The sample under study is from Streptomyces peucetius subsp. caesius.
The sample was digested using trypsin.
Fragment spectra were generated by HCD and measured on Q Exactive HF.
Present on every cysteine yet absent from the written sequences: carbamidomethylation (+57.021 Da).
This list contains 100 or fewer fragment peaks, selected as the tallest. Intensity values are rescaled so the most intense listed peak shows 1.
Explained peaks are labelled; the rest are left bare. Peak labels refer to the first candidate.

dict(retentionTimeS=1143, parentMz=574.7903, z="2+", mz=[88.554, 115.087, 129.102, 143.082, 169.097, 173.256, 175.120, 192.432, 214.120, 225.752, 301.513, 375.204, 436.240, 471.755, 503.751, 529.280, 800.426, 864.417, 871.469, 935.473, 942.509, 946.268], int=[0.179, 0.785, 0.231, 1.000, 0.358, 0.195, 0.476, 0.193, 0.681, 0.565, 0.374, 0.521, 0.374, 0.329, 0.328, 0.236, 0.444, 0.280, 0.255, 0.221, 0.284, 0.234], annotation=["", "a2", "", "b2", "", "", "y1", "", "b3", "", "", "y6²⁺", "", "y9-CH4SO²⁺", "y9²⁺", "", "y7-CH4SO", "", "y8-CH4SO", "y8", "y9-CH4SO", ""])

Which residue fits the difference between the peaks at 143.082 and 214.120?
The residue matching the gap of 71.038 is alanine (A), residue mass 71.037.

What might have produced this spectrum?
AAAADAM[Oxidation]DKLR
Est. probability: 0.98

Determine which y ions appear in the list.
y1, y6, y8 and y9.

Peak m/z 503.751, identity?
The peak at m/z 503.751 is the ion y9²⁺, which here means the last 9 residues (AADAMDKLR), charge 2+.

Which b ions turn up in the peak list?
b2 and b3.